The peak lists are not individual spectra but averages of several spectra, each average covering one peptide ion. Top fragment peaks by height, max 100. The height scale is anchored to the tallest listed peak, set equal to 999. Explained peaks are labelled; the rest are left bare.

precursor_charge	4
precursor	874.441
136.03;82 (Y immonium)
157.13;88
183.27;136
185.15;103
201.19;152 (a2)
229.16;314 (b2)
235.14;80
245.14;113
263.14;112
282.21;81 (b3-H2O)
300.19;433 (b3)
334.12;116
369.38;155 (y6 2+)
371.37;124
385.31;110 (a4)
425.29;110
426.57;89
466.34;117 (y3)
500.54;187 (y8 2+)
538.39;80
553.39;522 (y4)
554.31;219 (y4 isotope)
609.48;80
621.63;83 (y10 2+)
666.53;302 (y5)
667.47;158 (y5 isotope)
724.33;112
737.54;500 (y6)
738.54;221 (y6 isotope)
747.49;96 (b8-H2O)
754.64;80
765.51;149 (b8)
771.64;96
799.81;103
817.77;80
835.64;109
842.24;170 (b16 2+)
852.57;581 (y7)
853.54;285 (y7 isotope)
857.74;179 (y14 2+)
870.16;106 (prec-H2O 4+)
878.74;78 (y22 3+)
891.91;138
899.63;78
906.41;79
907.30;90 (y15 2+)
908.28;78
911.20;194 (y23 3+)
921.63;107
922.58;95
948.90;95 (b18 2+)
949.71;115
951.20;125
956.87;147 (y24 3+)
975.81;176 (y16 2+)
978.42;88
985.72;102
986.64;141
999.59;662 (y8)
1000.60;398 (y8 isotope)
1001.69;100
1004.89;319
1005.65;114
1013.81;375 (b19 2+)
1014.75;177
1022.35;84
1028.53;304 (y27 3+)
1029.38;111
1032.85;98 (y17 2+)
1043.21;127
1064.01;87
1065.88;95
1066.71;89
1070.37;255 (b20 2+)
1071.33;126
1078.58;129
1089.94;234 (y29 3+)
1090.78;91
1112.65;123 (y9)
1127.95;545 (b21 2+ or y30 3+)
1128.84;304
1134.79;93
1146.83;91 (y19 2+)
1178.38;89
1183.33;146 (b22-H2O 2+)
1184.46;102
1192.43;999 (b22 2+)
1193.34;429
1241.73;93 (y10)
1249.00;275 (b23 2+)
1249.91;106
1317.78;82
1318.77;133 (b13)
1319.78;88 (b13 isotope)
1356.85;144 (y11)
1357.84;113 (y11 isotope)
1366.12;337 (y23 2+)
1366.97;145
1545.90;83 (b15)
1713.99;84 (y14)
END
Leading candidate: LDALAGSHPIEVDINHVDEIDEIFDAISYRK 99%
Calculated mass: 3493.7365 Da
Share of listed intensity explained: 66%
Bonds covered: 23 of 30
Order not shown by the fragments: L1-D2, A5-S7, I10-V12, Y29-K31

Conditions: The sample material stems from Zea mays. Spectra were acquired by HCD fragmentation. Low-resolution MS/MS; allow 0.5 m/z on fragment masses.